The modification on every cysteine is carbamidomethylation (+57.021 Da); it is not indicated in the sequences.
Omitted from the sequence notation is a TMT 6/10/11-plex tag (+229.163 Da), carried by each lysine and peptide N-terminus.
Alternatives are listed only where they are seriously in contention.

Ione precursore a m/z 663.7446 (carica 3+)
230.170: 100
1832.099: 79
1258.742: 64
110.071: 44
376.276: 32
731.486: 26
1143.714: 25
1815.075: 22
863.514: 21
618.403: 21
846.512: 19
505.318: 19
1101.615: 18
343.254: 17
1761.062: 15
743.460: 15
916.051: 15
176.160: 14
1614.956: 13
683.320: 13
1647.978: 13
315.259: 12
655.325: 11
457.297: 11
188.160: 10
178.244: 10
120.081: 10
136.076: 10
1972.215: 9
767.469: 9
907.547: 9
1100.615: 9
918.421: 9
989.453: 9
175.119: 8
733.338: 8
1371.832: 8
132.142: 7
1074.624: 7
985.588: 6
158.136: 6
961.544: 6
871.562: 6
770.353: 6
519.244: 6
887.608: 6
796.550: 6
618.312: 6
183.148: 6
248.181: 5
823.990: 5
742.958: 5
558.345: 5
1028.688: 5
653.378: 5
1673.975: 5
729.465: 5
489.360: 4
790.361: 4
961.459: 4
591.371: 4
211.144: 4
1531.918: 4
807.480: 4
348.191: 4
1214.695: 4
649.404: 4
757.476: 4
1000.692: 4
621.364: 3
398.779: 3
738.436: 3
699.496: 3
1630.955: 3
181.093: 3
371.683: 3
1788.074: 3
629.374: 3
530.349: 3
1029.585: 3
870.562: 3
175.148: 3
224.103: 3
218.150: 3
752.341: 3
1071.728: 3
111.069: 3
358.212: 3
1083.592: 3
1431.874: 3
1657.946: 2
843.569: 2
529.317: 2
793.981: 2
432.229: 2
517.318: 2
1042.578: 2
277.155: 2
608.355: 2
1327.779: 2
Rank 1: LNTKLDDILEK
Estimated confidence: almost certain, 99%
Mods: only the fixed ones; Error: -0.3 ppm; Backbone bonds with an ion: 10 of 10; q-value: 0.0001
Peaks accounted for: 230.170 -> tag ion, 315.259 -> a1+, 343.254 -> b1+, 376.276 -> y1+, 457.297 -> b2+, 505.318 -> y2+, 530.349 -> a3+, 558.345 -> b3+, 618.403 -> y3+, 621.364 -> b7-NH3++, 731.486 -> y4+, 742.958 -> b9++, 807.480 -> b10++, 823.990 -> y10++, 846.512 -> y5+, 961.544 -> y6+, 1000.692 -> a5+, 1028.688 -> b5+, 1074.624 -> y7+, 1143.714 -> b6+, 1258.742 -> b7+, 1371.832 -> b8+, 1431.874 -> y8+

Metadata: The sample was obtained from Homo sapiens. The study measures time-resolved protein secretion of the hepatocyte cell lines HepG2 and HepaRG after acute-phase stimulation with IL1b or IL6, using short serum-free collection windows over several days. It also tests ADAM and matrix metalloprotease inhibitors, such as TAPI-0, for their effect on cell surface shedding. Samples were multiplexed with TMT labels. Experimental condition: material: secretome (cell culture supernatant). Digestion: trypsin. The spectra were recorded on Q Exactive.